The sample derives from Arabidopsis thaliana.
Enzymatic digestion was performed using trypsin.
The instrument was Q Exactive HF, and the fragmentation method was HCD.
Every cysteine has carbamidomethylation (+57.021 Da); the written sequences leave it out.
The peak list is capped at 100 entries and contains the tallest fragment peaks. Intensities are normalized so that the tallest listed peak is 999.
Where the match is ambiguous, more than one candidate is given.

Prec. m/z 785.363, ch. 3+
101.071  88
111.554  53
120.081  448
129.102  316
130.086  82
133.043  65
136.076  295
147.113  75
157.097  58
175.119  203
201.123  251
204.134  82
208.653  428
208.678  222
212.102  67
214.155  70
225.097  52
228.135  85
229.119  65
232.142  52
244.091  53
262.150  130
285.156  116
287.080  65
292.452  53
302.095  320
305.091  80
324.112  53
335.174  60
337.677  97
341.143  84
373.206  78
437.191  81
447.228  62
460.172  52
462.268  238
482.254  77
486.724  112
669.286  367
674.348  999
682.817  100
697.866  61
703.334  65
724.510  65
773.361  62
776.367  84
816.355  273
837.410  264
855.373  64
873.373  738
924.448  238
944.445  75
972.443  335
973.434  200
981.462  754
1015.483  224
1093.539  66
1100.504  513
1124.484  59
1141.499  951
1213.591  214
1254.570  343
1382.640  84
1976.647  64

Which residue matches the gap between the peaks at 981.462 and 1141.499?
The gap is 160.037, which matches cysteine (C) with carbamidomethylation, residue mass 160.031.

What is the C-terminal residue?
R, that is, arginine.

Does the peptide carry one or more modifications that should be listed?
No.

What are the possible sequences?
HSSEDLFGVQICGSYPDTVSR
Estimated confidence: 99%

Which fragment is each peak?
* 674.348 = y6
* 1141.499 = y10
* 981.462 = y9
* 873.373 = b8
* 1100.504 = b10
* 120.081 = F immonium
* 669.286 = b6
* 1254.570 = y11
* 972.443 = b9
* 129.102 = internal GV-CO
* 136.076 = Y immonium
* 816.355 = b7
* 837.410 = y7
* 201.123 = internal TV
* 462.268 = y4
* 924.448 = y8
* 1213.591 = b11
* 175.119 = y1
* 262.150 = y2
* 285.156 = internal GVQ
* 486.724 = b9++
* 682.817 = y12-H2O++
* 337.677 = y6++
* 101.071 = Q immonium
* 228.135 = internal VQ
* 1382.640 = y12
* 437.191 = b8++
* 305.091 = internal CGS
* 944.445 = a9
* 229.119 = internal DL
* 287.080 = internal CGS-H2O
* 133.043 = C(cam) immonium
* 855.373 = b8-H2O
* 1124.484 = y10-NH3
* 157.097 = internal GV
* 225.097 = b2